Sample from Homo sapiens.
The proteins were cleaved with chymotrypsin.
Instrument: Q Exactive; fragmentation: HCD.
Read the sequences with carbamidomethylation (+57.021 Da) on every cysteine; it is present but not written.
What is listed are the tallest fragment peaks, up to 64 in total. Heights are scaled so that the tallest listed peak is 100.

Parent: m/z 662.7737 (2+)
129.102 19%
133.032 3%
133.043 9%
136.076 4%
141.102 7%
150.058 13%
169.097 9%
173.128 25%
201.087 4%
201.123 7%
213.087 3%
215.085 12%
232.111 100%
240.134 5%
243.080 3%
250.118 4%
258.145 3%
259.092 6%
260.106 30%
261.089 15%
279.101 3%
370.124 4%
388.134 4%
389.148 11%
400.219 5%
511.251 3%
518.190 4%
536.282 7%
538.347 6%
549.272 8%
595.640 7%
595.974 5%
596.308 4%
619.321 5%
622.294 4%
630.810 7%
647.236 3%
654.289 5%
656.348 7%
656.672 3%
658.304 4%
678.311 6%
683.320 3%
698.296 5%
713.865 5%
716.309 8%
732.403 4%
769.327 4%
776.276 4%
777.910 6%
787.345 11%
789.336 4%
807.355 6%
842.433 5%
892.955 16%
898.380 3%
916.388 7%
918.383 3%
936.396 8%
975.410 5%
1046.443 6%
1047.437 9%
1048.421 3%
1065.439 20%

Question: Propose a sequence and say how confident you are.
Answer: CVEEEEKAAEM (secure)

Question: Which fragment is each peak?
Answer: 232.111 [a2], 260.106 [b2], 1065.439 [y9], 261.089 [y2-H2O], 150.058 [y1], 389.148 [b3], 1047.437 [y9-H2O], 133.043 [a1], 549.272 [y5], 936.396 [y8], 259.092 [internal EE], 678.311 [y6], 807.355 [y7], 1046.443 [b9], 400.219 [internal EKAA], 975.410 [b8], 240.134 [internal EK-H2O], 201.087 [internal AE], 518.190 [b4], 776.276 [b6], 388.134 [internal EEE], 789.336 [y7-H2O], 370.124 [internal EEE-H2O], 647.236 [b5], 918.383 [y8-H2O], 1048.421 [y9-NH3], 279.101 [y2], 258.145 [internal EK]

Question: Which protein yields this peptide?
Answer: General transcription factor II-I (GTF2I, P78347), residues 80 to 90.

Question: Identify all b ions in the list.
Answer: b2, b3, b4, b5, b6, b8 and b9.

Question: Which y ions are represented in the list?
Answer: y1, y2, y5, y6, y7, y8 and y9.

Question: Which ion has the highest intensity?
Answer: What appears at m/z 232.111 is a2, namely the first 2 residues (CV), charge 1+, minus CO.